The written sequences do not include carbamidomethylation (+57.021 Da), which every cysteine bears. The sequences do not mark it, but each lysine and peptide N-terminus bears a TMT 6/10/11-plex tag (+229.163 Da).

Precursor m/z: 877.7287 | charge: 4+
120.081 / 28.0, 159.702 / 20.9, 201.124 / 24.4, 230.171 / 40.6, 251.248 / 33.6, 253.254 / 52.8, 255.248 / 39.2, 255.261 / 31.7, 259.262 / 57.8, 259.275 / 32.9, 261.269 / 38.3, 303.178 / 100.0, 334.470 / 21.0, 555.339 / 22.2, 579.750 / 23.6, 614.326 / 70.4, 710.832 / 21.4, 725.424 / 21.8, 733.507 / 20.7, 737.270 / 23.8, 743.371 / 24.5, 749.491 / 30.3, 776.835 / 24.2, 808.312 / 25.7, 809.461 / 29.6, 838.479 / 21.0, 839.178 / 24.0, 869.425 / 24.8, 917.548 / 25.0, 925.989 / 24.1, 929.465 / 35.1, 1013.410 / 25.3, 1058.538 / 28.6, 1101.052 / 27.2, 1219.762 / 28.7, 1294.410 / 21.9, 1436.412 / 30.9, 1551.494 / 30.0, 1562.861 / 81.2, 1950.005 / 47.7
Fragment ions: y2 +QR (303.178), y5 +PVD (614.326), y6 +E (743.371), y8 +SV (929.465), b5++ (555.339), b9 (1562.861), b10++ +L (838.479), Imm-F (120.081), whole tag (230.171)
Best candidate: EVFKFPQNNLVFTSIDIQSVEPVDQR [90%]
Molecular formula: C154[13C]8H253N37[15N]2O47
Mass error: +1.2 ppm
Explained intensity: 32%
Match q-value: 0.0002
Source protein: Major vault protein (MGAL_10B062589, A0A8B6C847)
Protein positions: 615-640
Protein's organism: Mytilus galloprovincialis
Measured neutral mass: 3506.886 Da
Residues whose order the peaks leave open: E1-F5, P6-N9, V11-Q18, S19-V20, P22-D24, Q25-R26

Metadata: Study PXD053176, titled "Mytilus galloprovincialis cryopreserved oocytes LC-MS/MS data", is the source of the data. Material from Mytilus galloprovincialis was analysed. Conditions of this sample: material: oocytes; multiplexed conditions: seawater control, DMSO 1.5 M, ethylene glycol 1.5 M, each cryoprotectant with flash freezing or monitored slow freezing; fraction: 6. Protease: trypsin. Instrument: LTQ Orbitrap Elite.